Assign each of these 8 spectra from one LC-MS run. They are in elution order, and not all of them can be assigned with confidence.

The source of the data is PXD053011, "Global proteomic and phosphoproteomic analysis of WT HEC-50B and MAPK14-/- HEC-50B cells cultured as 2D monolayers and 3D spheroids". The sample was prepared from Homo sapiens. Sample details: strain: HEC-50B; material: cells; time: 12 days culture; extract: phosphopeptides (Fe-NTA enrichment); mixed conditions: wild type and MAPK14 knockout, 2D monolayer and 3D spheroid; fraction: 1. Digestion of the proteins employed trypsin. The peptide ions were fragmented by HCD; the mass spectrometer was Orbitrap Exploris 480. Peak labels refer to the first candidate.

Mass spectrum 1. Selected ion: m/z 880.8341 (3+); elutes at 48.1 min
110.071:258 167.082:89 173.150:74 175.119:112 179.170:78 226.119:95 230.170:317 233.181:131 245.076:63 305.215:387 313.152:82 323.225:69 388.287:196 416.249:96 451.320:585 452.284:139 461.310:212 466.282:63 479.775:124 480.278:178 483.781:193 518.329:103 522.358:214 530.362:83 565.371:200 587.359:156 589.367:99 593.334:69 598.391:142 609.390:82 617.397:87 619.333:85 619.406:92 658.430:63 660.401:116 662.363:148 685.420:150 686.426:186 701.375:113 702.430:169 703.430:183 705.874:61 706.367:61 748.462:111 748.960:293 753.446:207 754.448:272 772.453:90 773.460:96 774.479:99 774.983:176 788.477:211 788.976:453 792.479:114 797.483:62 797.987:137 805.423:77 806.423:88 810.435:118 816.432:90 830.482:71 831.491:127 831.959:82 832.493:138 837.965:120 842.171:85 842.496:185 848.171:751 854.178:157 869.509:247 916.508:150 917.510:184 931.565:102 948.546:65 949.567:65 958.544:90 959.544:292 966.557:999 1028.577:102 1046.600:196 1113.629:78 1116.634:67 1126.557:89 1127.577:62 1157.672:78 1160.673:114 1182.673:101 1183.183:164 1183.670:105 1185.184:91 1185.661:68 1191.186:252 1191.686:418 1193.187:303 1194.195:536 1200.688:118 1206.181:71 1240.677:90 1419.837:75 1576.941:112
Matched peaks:
whole tag	305.22
y1	451.32
b1	461.31
b7-H3PO4^2	480.28
y6^2	483.78
b2	518.33
b3-H3PO4	587.36
y2	598.39
internal-SPK(tmtpro)	617.40
y3	685.42
b4-H3PO4	686.43
y8^2	748.46
y8^2 M+1	748.96
y4-H2O	754.45
y4	772.45
b5-H3PO4	773.46
b10-H3PO4^2	788.48
b10-H3PO4^2 M+1	788.98
y10-H2O^2	832.49
y5	869.51
y6-H2O	948.55
b7-H3PO4	959.54
y6	966.56
b8-H3PO4	1046.60
b8-H2O	1126.56
Proposed peptides:
  (tmtpro)-RGS(ph)VSSVSPK(tmtpro)PPSSFK(tmtpro) with an M+1 precursor | speculative, 30%
  (tmtpro)-RGSVSSVS(ph)PK(tmtpro)PPSSFK(tmtpro) with an M+1 precursor | speculative, 25%
  (tmtpro)-RGSVS(ph)SVSPK(tmtpro)PPSSFK(tmtpro) with an M+1 precursor | speculative, 25%
  (tmtpro)-RGSVSS(ph)VSPK(tmtpro)PPSSFK(tmtpro) with an M+1 precursor | speculative, 15%
These differ only in where the modification sits.
Protein match: Denticleless protein homolog (DTL, Q9NZJ0); Taxon: Homo sapiens

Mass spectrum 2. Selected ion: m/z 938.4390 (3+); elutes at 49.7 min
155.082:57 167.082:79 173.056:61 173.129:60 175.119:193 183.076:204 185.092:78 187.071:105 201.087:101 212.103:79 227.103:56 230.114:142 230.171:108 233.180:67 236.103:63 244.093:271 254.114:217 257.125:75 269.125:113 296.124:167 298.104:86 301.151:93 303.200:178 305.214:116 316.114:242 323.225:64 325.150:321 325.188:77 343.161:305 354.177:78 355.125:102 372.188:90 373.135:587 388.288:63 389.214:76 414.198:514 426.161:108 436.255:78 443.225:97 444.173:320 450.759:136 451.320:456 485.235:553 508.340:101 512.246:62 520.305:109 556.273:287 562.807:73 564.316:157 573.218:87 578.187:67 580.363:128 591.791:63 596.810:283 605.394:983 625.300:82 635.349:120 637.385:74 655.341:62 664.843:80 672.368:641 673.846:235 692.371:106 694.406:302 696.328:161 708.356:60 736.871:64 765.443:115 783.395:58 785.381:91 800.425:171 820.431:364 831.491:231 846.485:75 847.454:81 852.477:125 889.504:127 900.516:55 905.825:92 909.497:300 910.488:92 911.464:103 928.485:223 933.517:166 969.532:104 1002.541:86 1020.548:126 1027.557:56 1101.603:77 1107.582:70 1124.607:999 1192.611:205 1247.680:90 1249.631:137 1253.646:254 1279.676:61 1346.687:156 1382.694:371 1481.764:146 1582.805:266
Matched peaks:
internal-QAG	257.13
y3^2	303.20
whole tag	305.21
b1	436.26
y6-H3PO4^2	450.76
y1	451.32
y2	508.34
b2	564.32
internal-PSS(ph)PE	578.19
y8^2	591.79
y3	605.39
b3	635.35
b4	692.37
b5	820.43
y5	831.49
y6-H3PO4	900.52
b6	933.52
b7-H2O	1002.54
b7	1020.55
b8-H2O	1101.60
b9	1247.68
Proposed peptides:
  (tmtpro)-MQAGQISVQSS(ph)EPSS(ph)PEPGK(tmtpro) with an M+1 precursor | tentative, 50%
  (tmtpro)-MQAGQISVQS(ph)SEPSS(ph)PEPGK(tmtpro) with an M+1 precursor | speculative, 30%
  (tmtpro)-MQAGQISVQSSEPS(ph)S(ph)PEPGK(tmtpro) with an M+1 precursor | speculative, 15%
These differ only in where the modification sits.
Protein match: Zinc finger E-box-binding homeobox 1 (ZEB1, P37275); Taxon: Homo sapiens

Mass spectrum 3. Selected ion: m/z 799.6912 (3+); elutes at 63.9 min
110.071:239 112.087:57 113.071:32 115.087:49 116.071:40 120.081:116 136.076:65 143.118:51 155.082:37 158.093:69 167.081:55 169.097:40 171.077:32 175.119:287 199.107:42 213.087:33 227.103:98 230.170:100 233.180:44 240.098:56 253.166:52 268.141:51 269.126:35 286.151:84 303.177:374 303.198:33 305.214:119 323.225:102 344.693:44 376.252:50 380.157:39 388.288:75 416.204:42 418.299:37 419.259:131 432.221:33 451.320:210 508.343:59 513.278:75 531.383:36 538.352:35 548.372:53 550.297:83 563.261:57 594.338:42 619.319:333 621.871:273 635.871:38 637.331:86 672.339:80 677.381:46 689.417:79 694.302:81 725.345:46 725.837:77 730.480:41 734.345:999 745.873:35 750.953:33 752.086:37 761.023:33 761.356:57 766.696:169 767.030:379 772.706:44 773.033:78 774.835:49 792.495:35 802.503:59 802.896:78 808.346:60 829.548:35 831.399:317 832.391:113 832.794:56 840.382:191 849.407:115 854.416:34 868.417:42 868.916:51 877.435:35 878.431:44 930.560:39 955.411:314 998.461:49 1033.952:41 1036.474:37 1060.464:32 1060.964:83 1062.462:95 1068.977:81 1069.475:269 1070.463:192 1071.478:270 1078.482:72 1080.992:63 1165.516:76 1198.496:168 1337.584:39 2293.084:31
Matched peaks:
imm(R-NH3)	112.09
imm(F)	120.08
y1-NH3	158.09
y1	175.12
internal-PD	213.09
y2-NH3	286.15
y2	303.18
whole tag	305.21
b1	419.26
y3	432.22
internal-DLRQ	513.28
b2	550.30
y4	563.26
b3-H3PO4	619.32
b9-H3PO4^2	672.34
y5	694.30
y11-H2O^2	725.35
y11-NH3^2	725.84
y11^2	734.35
b10-H3PO4^2	745.87
parent-H3PO4^3	766.70
parent-H3PO4^3 M+1	767.03
b11-H3PO4^2	802.90
y6	808.35
b5-H3PO4	831.40
y13^2	840.38
b12-H3PO4^2	868.42
b12-H3PO4^2 M+1	868.92
y7	955.41
b14-H3PO4^2	998.46
y9	1198.50
y10-NH3	1337.58
Proposed peptides:
  (tmtpro)-NMS(ph)PDLRQDFNMMEQR with an M+1 precursor | firm, 99%
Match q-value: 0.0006; Protein match: Gamma-adducin (ADD3, Q9UEY8); Taxon: Homo sapiens

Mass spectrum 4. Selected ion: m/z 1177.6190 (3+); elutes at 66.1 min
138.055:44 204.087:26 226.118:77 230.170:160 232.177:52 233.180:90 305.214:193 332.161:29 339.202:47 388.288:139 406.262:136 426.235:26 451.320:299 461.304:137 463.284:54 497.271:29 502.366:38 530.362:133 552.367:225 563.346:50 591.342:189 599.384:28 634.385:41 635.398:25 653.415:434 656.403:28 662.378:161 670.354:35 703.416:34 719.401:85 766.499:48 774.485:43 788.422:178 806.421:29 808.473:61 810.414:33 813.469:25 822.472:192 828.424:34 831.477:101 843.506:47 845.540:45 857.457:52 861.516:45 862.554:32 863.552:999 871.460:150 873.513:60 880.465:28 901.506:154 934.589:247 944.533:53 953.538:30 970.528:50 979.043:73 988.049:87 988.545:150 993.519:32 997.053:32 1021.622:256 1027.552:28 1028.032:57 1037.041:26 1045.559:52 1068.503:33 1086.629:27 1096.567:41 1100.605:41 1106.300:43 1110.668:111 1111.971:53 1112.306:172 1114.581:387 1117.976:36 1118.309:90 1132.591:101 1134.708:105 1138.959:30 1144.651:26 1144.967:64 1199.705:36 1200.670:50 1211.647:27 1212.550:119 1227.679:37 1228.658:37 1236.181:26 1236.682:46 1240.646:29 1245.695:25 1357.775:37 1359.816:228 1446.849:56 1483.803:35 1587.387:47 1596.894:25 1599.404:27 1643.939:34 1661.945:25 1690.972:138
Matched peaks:
internal-PQ	226.12
whole tag	305.21
internal-PFS	332.16
internal-PQL	339.20
b1	406.26
internal-SPQL	426.24
y1	451.32
b2	463.28
internal-PQLSA	497.27
internal-PK(tmtpro)-CO	502.37
internal-PK(tmtpro)	530.36
y2	552.37
a3	563.35
b3	591.34
a4	634.39
y3-H2O	635.40
y3	653.42
b4	662.38
internal-PFSPQL	670.35
b5	719.40
y4	766.50
internal-PK(tmtpro)PF	774.49
b6-H3PO4	788.42
y5-H2O	845.54
internal-PK(tmtpro)PFS	861.52
y5	863.55
b12-H3PO4^2	871.46
b7-H3PO4	901.51
y6	934.59
b8-H3PO4	988.55
b14-H3PO4^2	993.52
y7	1021.62
b15-H3PO4^2	1037.04
b9-H3PO4	1045.56
b8-H2O	1068.50
y15^2	1110.67
y8	1134.71
b10-H3PO4	1212.55
y10	1359.82
y11	1446.85
y13	1690.97
Proposed peptides:
  (tmtpro)-TGQAGS(ph)LSGS(ph)PK(tmtpro)PFSPQLSAPITTK(tmtpro) with an M+1 precursor | tentative, 60%
  (tmtpro)-TGQAGSLS(ph)GS(ph)PK(tmtpro)PFSPQLSAPITTK(tmtpro) with an M+1 precursor | speculative, 35%
These differ only in where the modification sits.
Protein match: MYND-type zinc finger-containing chromatin reader ZMYND8 (ZMYND8, Q9ULU4); Taxon: Homo sapiens

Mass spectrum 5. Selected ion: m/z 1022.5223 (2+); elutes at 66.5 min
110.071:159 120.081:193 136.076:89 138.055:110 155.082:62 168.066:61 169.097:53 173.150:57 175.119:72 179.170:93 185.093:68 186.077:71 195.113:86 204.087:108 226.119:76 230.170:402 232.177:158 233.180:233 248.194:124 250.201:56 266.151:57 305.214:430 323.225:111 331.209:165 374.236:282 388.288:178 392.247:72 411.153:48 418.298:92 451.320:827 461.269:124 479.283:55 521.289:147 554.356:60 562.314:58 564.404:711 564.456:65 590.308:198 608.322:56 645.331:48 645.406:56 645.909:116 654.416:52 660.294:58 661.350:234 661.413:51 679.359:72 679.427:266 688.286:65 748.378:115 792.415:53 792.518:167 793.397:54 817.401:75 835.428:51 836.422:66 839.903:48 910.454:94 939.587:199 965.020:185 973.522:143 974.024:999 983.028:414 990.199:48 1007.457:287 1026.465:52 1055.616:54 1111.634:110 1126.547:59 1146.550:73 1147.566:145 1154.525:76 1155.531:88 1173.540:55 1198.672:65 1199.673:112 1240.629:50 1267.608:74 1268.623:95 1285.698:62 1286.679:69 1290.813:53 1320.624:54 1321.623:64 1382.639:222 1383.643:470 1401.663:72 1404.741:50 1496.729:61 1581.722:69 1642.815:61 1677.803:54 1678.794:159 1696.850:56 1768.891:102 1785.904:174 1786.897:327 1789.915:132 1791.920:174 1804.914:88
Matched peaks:
imm(F)	120.08
whole tag	305.21
b1	392.25
y1	451.32
b2-H3PO4	461.27
y2	564.40
b3-H3PO4	590.31
a3	660.29
b4-H3PO4	661.35
y3	679.43
b3	688.29
b5-H3PO4	748.38
y4	792.52
y5	939.59
parent-H3PO4^2	973.52
b8-H3PO4	1007.46
y7	1111.63
b9-H3PO4	1154.53
b9-H3PO4 M+1	1155.53
y8	1198.67
b10-H3PO4	1267.61
b10-H3PO4 M+1	1268.62
y9	1285.70
b11-H3PO4	1382.64
Proposed peptides:
  (tmtpro)-SS(ph)EASSGDFLDLK(tmtpro) | tentative, 55%
  (tmtpro)-SSEAS(ph)SGDFLDLK(tmtpro) | speculative, 20%
  (tmtpro)-S(ph)SEASSGDFLDLK(tmtpro) | speculative, 15%
These differ only in where the modification sits.
Protein match: Jupiter microtubule associated homolog 1 (JPT1, Q9UK76); Taxon: Homo sapiens

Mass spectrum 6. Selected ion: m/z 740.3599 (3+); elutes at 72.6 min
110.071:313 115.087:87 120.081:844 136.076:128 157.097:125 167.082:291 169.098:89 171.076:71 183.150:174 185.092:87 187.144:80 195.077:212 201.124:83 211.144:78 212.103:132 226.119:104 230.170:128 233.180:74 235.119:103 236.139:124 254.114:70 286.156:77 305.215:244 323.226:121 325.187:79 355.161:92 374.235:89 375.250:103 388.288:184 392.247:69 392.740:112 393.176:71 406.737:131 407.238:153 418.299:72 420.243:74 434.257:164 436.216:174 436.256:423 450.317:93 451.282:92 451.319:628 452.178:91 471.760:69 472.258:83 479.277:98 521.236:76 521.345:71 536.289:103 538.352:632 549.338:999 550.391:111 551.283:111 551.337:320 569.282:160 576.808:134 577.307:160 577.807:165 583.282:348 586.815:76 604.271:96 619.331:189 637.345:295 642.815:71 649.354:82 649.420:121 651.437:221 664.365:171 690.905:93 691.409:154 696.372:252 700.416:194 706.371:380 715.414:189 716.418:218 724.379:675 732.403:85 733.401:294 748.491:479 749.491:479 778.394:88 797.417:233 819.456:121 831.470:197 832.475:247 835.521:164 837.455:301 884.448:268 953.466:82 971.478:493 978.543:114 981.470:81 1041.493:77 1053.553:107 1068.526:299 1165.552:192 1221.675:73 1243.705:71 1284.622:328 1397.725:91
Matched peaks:
imm(F)	120.08
whole tag	305.22
b1	392.25
y4	436.22
a2	451.28
b2	479.28
y11-H3PO4^2	569.28
y5	583.28
b4-H2O	619.33
b4	637.35
y12-H3PO4^2	642.82
y6	696.37
b5-H2O	706.37
b5	724.38
y7	797.42
b6-H2O	819.46
b6	837.46
y8	884.45
y9-H2O	953.47
y9	971.48
b8-H3PO4	1053.55
y10	1068.53
y12-H3PO4	1284.62
y13-H3PO4	1397.73
Proposed peptides:
  (tmtpro)-SSASSLFS(ph)PSSTLFSSSR | firm, 99%
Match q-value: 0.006; Protein match: Pumilio homolog 1 (PUM1, Q14671); Taxon: Homo sapiens; Specificity: one end was not made by the enzyme

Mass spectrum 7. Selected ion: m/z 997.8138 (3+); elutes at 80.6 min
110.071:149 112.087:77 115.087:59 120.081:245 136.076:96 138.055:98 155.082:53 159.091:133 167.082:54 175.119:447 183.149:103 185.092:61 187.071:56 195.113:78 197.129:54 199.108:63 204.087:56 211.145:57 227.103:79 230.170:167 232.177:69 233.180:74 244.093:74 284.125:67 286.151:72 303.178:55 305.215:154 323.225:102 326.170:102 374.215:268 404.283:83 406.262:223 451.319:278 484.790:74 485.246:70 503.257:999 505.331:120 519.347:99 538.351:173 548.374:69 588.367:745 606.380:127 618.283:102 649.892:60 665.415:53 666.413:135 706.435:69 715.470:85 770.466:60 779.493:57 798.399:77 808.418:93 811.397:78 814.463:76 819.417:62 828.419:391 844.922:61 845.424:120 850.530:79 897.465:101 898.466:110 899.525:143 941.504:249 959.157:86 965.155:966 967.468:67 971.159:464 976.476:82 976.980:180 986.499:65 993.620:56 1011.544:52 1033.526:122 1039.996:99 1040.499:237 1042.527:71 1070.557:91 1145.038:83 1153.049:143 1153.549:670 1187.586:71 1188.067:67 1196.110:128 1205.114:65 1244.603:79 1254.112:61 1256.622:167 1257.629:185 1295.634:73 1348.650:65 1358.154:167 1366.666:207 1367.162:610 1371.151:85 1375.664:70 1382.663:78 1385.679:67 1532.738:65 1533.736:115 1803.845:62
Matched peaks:
imm(R-NH3)	112.09
imm(F)	120.08
imm(W)	159.09
y1	175.12
y2-NH3	286.15
y2	303.18
whole tag	305.22
internal-PLD	326.17
y3	374.22
b1	406.26
y4-H2O	485.25
y4	503.26
b2	519.35
b3-H3PO4	588.37
y5	618.28
y7-NH3	811.40
b5-H3PO4	814.46
y7	828.42
y13^2	844.92
y13^2 M+1	845.42
y8	941.50
b13-H3PO4^2	976.48
b13-H3PO4^2 M+1	976.98
y16^2	1040.00
y16^2 M+1	1040.50
y9	1070.56
y18^2	1153.05
y18^2 M+1	1153.55
y10	1256.62
y10 M+1	1257.63
b19-H3PO4^2	1295.63
y11	1385.68
y12	1532.74
y12 M+1	1533.74
Proposed peptides:
  (tmtpro)-TLS(ph)PEFNERFEWELPLDEAQR with an M+1 precursor | good, 85%
  (tmtpro)-TLS(ph)PEFN(deam)ERFEWELPLDEAQR | speculative, 15%
The 1 Da shift has two readings: isotope or deamidation.
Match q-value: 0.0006; Protein match: Extended synaptotagmin-1 (ESYT1, Q9BSJ8); Taxon: Homo sapiens

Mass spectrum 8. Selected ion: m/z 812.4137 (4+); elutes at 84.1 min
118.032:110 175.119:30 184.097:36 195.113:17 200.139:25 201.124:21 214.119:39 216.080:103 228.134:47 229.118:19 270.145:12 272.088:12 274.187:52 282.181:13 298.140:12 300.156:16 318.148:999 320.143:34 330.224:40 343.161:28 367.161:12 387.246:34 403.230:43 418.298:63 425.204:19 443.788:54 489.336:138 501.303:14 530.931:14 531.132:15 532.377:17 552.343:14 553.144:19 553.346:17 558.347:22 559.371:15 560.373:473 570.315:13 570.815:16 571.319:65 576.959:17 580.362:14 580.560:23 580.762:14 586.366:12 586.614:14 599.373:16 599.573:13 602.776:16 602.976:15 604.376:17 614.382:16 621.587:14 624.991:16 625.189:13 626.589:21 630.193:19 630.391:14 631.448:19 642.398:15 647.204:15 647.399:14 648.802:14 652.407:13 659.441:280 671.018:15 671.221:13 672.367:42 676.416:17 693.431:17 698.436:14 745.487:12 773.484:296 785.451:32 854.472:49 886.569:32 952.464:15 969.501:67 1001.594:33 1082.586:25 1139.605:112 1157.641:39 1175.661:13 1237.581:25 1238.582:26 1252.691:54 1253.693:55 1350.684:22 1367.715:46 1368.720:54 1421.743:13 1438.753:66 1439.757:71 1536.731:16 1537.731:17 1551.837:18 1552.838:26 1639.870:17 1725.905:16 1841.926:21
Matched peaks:
b1	418.30
a3	631.45
b3	659.44
a4	745.49
b4	773.48
b5	886.57
y19^2	1237.58
Proposed peptides:
  (tmtpro)-LLQNLAQ(deam)C(cam)GM(ox)QSSMSVEEQRPSK(tmtpro) | speculative, 10%
  (tmtpro)-LLQNLAQC(cam)GM(ox)Q(deam)SSMSVEEQRPSK(tmtpro) | speculative, 10%
  (tmtpro)-LLQNLAQC(cam)GM(ox)QSSMSVEEQ(deam)RPSK(tmtpro) | speculative, 10%